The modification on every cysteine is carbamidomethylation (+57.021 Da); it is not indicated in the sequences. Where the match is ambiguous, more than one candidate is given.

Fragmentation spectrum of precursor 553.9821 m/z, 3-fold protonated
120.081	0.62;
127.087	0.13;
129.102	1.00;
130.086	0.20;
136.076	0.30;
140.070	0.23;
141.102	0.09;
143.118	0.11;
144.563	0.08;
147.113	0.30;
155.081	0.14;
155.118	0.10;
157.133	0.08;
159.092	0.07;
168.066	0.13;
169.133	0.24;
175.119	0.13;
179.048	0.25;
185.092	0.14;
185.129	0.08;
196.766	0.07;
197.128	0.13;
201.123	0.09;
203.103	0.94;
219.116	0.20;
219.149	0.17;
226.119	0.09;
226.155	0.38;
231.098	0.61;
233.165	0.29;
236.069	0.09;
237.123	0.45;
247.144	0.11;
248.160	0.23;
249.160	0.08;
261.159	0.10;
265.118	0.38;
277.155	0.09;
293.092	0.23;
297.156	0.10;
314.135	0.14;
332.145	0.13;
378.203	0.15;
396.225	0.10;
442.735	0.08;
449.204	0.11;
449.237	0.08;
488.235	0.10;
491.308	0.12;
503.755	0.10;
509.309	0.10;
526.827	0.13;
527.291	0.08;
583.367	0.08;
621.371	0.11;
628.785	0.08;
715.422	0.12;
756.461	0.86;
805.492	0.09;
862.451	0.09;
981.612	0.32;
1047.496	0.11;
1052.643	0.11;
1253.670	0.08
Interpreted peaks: 147.113 y1 +K, 248.160 y2 +T, 756.461 y7, 981.612 y9 +PK, 491.308 y9 2+, 1052.643 y10 +A, 526.827 y10 2+, 583.367 y11 2+ +I, 715.422 y13 2+ +TY, 231.098 b2 +TE, 332.145 b3 +T, 129.102 y1-H2O, 130.086 y1-NH3, 314.135 b3-H2O, 203.103 a2, 297.156 internal PQA, 378.203 internal TYI, 396.225 internal PQAV, 449.237 internal TYIA, 509.309 internal PQAVI, 621.371 internal PKPQAV, 136.076 imm Y
Putative peptide: TETYIAPKPQAVITK
Estimated confidence: very high, 99%
Mods: none | Chemical formula: C76H126N18O23 | Precursor mass error: +0.1 ppm | Matched intensity: 49% | Bond coverage: 8 of 14 | Order not fixed by the main ion series: T1-E2, P7-K8, P9-I13

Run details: The sample was sourced from Dicentrarchus labrax. Experimental condition: material: liver; time: 85 days of feeding. Protein digestion was performed with trypsin. MS instrument: Q Exactive.